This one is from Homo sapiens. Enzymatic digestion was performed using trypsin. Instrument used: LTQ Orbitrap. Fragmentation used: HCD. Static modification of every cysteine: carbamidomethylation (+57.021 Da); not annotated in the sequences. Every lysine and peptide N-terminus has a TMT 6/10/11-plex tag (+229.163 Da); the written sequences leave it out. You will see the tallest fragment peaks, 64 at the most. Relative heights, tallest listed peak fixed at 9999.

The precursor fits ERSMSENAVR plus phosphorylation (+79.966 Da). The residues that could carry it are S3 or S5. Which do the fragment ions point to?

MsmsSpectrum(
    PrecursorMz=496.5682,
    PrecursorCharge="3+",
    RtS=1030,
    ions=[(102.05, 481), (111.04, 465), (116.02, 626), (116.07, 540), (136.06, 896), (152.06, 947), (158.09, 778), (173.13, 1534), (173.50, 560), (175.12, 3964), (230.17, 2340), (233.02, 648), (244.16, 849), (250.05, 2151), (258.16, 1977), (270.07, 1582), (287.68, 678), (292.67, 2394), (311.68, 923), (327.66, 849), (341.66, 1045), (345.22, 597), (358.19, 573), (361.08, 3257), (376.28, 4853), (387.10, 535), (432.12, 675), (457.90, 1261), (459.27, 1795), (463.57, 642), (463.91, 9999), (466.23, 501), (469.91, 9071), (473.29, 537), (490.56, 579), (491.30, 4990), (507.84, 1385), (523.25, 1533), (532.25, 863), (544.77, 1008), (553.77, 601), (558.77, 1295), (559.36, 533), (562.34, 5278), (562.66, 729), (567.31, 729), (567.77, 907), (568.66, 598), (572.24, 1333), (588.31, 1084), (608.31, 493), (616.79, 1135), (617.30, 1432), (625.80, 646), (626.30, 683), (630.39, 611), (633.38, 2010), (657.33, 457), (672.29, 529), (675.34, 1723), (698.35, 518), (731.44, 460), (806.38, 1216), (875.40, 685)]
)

S3 is the site: ERS[Phospho]MSENAVR. Looking at b3^2 at 341.66, y6 at 675.34 and y7 at 806.38, the match is with S3, not with S5.

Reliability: 0.99
Fragment assignments:
immonium E	102.05
y1-17	158.09
y1	175.12
tag ion	230.17
b2^2	258.16
b3-98^2	292.67
b3^2	341.66
y3	345.22
b4-98^2	358.19
y4	459.27
precursor-98^3	463.91
b6-98^2	466.23
precursor-18^3	490.56
b7-98^2	523.25
b8-98^2	558.77
b7^2	572.24
y5	588.31
b9-98^2	608.31
y6-18	657.33
y6	675.34
y7	806.38
y8-98	875.40